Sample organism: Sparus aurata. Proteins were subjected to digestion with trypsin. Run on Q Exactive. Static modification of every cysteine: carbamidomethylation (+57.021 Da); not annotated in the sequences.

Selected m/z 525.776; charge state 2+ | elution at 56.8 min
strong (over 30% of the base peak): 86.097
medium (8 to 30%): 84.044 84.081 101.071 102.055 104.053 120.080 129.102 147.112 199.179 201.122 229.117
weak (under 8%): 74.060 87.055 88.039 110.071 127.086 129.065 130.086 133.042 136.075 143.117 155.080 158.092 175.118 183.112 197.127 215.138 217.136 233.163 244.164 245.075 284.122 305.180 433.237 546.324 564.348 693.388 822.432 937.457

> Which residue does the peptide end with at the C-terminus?
K, that is, lysine.

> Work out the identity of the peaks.
imm(L/I) 86.097 | imm(F) 120.080 | imm(K-NH3) 84.081 | y1-H2O+ 129.102 | y1+ 147.112 | imm(E-H2O) 84.044 | imm(Q) 101.071 | b2+ 229.117 | imm(E) 102.055 | a2+ 201.122 | y1-NH3+ 130.086 | y8+ 937.457 | y3+ 305.180 | y7+ 822.432 | imm(T) 74.060 | internal DE 245.075 | y6+ 693.388 | y5+ 546.324 | y4+ 433.237 | imm(D) 88.039

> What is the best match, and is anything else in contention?
IDEFLQTGK [confident]